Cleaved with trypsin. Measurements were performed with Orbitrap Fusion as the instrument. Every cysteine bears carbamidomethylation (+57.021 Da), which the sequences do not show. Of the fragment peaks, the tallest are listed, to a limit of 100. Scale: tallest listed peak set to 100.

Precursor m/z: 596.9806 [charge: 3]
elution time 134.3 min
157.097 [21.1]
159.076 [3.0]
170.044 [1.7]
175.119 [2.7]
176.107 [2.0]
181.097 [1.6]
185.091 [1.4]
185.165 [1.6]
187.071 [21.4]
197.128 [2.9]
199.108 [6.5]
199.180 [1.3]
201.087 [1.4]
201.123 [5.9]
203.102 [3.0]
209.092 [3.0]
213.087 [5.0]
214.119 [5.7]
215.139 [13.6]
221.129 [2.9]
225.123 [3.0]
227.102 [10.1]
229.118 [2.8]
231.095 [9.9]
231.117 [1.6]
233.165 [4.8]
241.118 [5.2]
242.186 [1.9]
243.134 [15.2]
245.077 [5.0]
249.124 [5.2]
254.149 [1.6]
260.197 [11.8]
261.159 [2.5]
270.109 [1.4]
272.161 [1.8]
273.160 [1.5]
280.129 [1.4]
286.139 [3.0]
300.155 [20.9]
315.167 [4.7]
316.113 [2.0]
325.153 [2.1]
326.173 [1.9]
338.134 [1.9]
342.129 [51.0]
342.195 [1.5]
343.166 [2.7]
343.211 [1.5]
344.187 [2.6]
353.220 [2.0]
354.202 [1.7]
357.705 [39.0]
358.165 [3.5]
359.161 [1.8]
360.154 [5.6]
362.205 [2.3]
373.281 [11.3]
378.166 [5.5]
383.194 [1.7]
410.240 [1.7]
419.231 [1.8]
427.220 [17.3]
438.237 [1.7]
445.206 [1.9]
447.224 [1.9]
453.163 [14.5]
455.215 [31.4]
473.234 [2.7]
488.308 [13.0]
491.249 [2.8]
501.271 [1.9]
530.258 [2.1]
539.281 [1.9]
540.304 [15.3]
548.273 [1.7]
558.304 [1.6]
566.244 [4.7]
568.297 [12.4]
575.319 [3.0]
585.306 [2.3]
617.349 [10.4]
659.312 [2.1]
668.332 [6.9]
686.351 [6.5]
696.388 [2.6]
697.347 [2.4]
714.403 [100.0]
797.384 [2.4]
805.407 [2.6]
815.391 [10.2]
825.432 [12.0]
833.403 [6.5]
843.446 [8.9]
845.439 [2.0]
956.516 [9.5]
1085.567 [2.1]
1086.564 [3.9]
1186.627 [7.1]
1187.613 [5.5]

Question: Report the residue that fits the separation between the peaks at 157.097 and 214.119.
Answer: With a residue mass of 57.021, glycine (G) matches the gap of 57.022.

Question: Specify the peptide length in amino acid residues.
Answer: 16 residues long.

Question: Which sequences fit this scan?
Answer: GVGELFTELEPEDLLK
Confidence in the match: 99%

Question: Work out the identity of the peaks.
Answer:
* 157.10 = b2
* 159.08 = internal GE-CO
* 187.07 = internal GE
* 199.11 = internal EP-CO
* 201.12 = internal DL-CO
* 209.09 = internal EP-H2O
* 214.12 = b3
* 215.14 = internal EL-CO
* 221.13 = internal FT-CO
* 225.12 = internal EL-H2O
* 227.10 = internal EP
* 229.12 = internal DL
* 233.17 = internal LF-CO
* 242.19 = y2-H2O
* 243.13 = internal EL
* 245.08 = internal ED
* 249.12 = internal FT
* 260.20 = y2
* 261.16 = internal LF
* 286.14 = internal VGE
* 300.16 = internal GEL
* 325.15 = b4-H2O
* 342.13 = internal PED
* 357.71 = y6++
* 360.15 = internal FTE-H2O
* 362.21 = internal LFT
* 373.28 = y3
* 378.17 = internal FTE
* 438.24 = b5-H2O
* 447.22 = internal GELF
* 455.22 = internal PEDL
* 488.31 = y4
* 491.25 = internal ELFT
* 568.30 = internal PEDLL
* 585.31 = b6-H2O
* 617.35 = y5
* 686.35 = b7-H2O
* 696.39 = y6-H2O
* 714.40 = y6
* 805.41 = a8
* 815.39 = b8-H2O
* 825.43 = y7-H2O
* 833.40 = b8
* 843.45 = y7
* 1085.57 = y9
* 1186.63 = y10

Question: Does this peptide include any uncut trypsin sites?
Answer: None were missed.

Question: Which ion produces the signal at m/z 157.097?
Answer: The peak at m/z 157.097 is the ion b2, which here means the first 2 residues (GV), charge 1+.

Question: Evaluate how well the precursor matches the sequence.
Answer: Compared with the calculated m/z (596.9804), the error amounts to +0.4 ppm.